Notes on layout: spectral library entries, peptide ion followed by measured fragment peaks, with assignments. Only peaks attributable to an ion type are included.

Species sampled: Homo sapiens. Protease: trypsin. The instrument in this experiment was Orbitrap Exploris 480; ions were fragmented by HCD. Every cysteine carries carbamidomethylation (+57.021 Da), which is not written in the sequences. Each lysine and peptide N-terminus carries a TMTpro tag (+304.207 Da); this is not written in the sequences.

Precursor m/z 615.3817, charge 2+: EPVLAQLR
112.087	69	imm R-NH3
158.092	152	y_1-NH3
175.119	562	y_1
271.176	111	y_2-NH3
288.203	78	y_2
305.215	212	cleaved tag
310.213	184	int(PVL)
313.187	100	int(LAQ)
381.250	140	int(PVLA)
399.235	50	y_3-NH3
406.262	148	a_1
416.262	47	y_3
434.257	452	b_1
470.272	43	y_4-NH3
487.299	83	y_4
509.308	136	int(PVLAQ)
531.310	74	b_2
583.357	38	y_5-NH3
600.384	70	y_5
602.385	66	a_3
622.393	76	int(PVLAQL)
630.378	359	b_3
715.467	32	a_4
743.464	195	b_4
779.477	123	y_7-NH3
796.504	999	y_7
814.500	121	b_5
942.559	52	b_6
ID confidence: confident

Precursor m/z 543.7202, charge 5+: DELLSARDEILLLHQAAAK
110.071	338	imm H
305.214	99	cleaved tag
420.241	98	b_1
451.320	999	y_1
461.300	18	y_10+++
465.278	35	y_6++
492.295	17	int(LLHQ)
521.289	55	a_2
522.357	109	y_2
549.284	262	b_2
593.395	73	y_3
634.372	33	a_3
641.704	16	b_14+++
647.377	19	y_15+++
662.368	149	b_3
664.431	105	y_4
667.350	102	b_9++
723.892	42	b_10++
780.430	31	b_11++
792.490	43	y_5
836.976	47	b_12++
893.519	43	b_13++
ID confidence: confident

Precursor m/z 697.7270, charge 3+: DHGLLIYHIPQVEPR
110.071	468	imm H
136.076	999	imm Y
158.092	24	y_1-NH3
175.119	107	y_1
223.155	65	int(HI-CO)
226.119	96	int(PQ)
251.150	27	int(HI)
255.145	67	y_2-NH3
272.172	261	y_2
273.134	41	int(YH-CO)
279.154	84	b_2++
301.129	57	int(YH)
305.215	163	cleaved tag
307.665	368	b_3++
325.187	56	int(PQV)
364.207	359	b_4++
414.214	37	int(IYH)
420.242	98	b_1
420.749	325	b_5++
454.230	64	int(PQVE)
477.291	86	b_6++
557.300	29	b_2
614.322	98	b_3
627.351	16	b_8++
628.343	20	y_5
708.365	27	y_6-NH3
725.394	504	y_6
812.495	21	a_5
838.478	104	y_7
840.490	124	b_5
925.576	22	a_6
953.574	96	b_6
975.537	105	y_8
1088.641	20	a_7
1116.637	76	b_7
1138.600	84	y_9
1251.687	34	y_10
1364.765	20	y_11
ID confidence: confident

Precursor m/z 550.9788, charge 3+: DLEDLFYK
120.081	999	imm F
136.076	466	imm Y
227.066	30	int(ED-H2O)
245.077	21	int(ED)
305.214	86	cleaved tag
307.695	20	y_2++
420.241	201	b_1
451.320	547	y_1
505.330	21	a_2
533.325	187	b_2
614.383	381	y_2
634.372	17	a_3
662.368	127	b_3
759.384	15	b_4-H2O
761.451	71	y_3
777.395	951	b_4
862.484	41	a_5
890.479	167	b_5
1037.547	13	b_6
ID confidence: confident

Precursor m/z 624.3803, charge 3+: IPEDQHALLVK
110.071	999	imm H
181.108	30	int(HA-CO)
185.129	15	int(AL)
199.108	12	int(PE-CO)
209.103	73	int(HA)
227.103	21	int(PE)
244.093	12	int(DQ)
266.125	26	int(QH)
298.212	13	int(ALL)
305.214	103	cleaved tag
322.188	22	int(HAL)
337.162	27	int(QHA)
342.130	66	int(PED)
390.304	103	a_1
418.298	524	b_1
435.273	15	int(HALL)
451.320	314	y_1
470.188	48	int(PEDQ)
503.767	21	b_6-H2O++
504.260	22	b_6-NH3++
512.773	254	b_6++
539.287	12	b_7-H2O++
539.780	11	b_7-NH3++
548.291	206	b_7++
550.388	240	y_2
604.834	50	b_8++
607.247	34	int(PEDQH)
644.394	73	b_3
663.473	163	y_3
678.284	35	int(PEDQHA)
727.420	15	y_10++
759.421	235	b_4
776.556	143	y_4
847.593	81	y_5
859.484	41	a_5
869.470	10	b_5-H2O
887.479	433	b_5
984.651	13	y_6
ID confidence: confident